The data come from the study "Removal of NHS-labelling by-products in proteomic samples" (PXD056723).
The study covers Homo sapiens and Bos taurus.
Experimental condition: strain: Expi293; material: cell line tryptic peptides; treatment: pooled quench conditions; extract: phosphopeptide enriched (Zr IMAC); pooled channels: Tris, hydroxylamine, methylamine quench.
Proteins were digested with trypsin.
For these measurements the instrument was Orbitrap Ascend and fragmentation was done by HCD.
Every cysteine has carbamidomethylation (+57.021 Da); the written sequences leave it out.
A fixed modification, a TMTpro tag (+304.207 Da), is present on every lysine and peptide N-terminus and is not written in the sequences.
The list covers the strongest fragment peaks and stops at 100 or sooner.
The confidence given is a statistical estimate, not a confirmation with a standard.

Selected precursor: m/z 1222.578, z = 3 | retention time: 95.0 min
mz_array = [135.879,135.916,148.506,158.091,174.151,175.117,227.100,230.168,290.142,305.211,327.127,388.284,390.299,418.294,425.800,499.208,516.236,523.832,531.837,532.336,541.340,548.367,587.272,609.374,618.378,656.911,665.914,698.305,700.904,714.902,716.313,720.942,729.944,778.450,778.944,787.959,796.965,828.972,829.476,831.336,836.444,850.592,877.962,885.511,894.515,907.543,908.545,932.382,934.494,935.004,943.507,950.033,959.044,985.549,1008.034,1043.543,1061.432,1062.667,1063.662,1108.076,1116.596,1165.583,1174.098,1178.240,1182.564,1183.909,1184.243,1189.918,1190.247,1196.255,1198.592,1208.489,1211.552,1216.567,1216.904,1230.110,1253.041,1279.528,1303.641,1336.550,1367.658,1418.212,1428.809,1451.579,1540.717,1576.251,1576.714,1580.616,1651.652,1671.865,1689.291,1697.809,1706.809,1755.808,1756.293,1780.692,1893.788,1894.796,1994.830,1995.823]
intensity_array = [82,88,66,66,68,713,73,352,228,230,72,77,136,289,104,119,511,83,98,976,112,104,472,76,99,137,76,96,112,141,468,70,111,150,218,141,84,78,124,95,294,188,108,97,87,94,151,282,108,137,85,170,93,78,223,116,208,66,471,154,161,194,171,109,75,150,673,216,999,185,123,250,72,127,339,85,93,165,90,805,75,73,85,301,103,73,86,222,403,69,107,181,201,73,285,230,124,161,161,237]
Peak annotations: 532.34 -> b5-H3PO4++; 1336.55 -> y12; 175.12 -> y1; 516.24 -> y4; 587.27 -> y5; 1063.66 -> b5-H3PO4; 716.31 -> y6; 1651.65 -> y15; 1216.90 -> p-NH3+++; 1451.58 -> y13; 836.44 -> b10++; 418.29 -> b1; 932.38 -> y8; 1208.49 -> y10; 1995.82 -> y18 M+1; 1780.69 -> y16; 305.21 -> intact tag; 290.14 -> y2; 1008.03 -> b13++; 1580.62 -> y14; 1189.92 -> p-H3PO4+++; 1061.43 -> y9; 1165.58 -> b16++; 850.59 -> b2; 1279.53 -> y11; 1994.83 -> y18; 1894.80 -> y17 M+1; 1116.60 -> b16-H3PO4++; 1108.08 -> b15++; 714.90 -> b8++; 935.00 -> b12-NH3++; 390.30 -> a1; 1216.57 -> p-H2O+++; 1893.79 -> y17; 499.21 -> y4-NH3; 1043.54 -> b14++; 729.94 -> b9-H3PO4++; 877.96 -> b11-H2O++; 934.49 -> b12-H2O++; 425.80 -> b2++; 698.31 -> y6-H2O; 831.34 -> y7; 1253.04 -> y23++; 959.04 -> b13-H3PO4++; 894.52 -> b12-H3PO4++; 1428.81 -> b8; 943.51 -> b12++; 665.91 -> b8-H3PO4++; 609.37 -> b7-H3PO4++; 1367.66 -> b20++; 227.10 -> int PE; 1671.87 -> b10; 158.09 -> y1-NH3
Call: IKGSS[Phospho]PGIQDTLEAEDGAFETDEAPEDR, 75%; else IKGS[Phospho]SPGIQDTLEAEDGAFETDEAPEDR, 25%
Same sequence; the site is what is uncertain.